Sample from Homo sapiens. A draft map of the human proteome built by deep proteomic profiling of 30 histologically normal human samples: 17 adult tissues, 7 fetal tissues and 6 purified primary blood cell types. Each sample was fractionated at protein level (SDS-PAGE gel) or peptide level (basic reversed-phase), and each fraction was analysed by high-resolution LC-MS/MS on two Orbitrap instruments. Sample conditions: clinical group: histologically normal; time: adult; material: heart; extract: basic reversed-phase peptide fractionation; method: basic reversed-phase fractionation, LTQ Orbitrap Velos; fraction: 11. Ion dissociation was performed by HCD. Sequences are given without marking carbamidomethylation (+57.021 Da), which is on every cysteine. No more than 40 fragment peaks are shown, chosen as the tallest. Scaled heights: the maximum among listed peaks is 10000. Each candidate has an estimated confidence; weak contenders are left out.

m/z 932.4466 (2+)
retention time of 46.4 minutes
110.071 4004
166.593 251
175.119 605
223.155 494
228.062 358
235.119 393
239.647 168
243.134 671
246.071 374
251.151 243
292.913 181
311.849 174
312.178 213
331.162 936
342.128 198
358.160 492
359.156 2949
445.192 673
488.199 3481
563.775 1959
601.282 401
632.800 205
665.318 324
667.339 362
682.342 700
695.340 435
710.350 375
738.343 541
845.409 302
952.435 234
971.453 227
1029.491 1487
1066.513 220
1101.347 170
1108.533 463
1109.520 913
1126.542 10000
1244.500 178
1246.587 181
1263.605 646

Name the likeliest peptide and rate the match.
(carb)-SDLELHPPSYPWSHR 99%

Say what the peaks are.
H immonium 110.07, y1 175.12, int LH-CO 223.16, b2-H2O 228.06, int HP 235.12, int LE 243.13, b2 246.07, int LH 251.15, y2 312.18, a3 331.16, int DLE 358.16, b3 359.16, b4 488.20, y9++ 563.78, b5 601.28, y5-NH3 665.32, y5 682.34, a6 710.35, b6 738.34, y6 845.41, y8 1029.49, y9-H2O 1108.53, y9-NH3 1109.52, y9 1126.54, y10 1263.61

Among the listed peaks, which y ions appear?
y1, y2, y5, y6, y8, y9 and y10.

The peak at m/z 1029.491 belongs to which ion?
Peak at m/z 1029.491, assigned y8: the last 8 residues (PSYPWSHR), charge 1+.

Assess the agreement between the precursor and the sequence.
Calculated m/z: 932.4423; error: +4.6 ppm.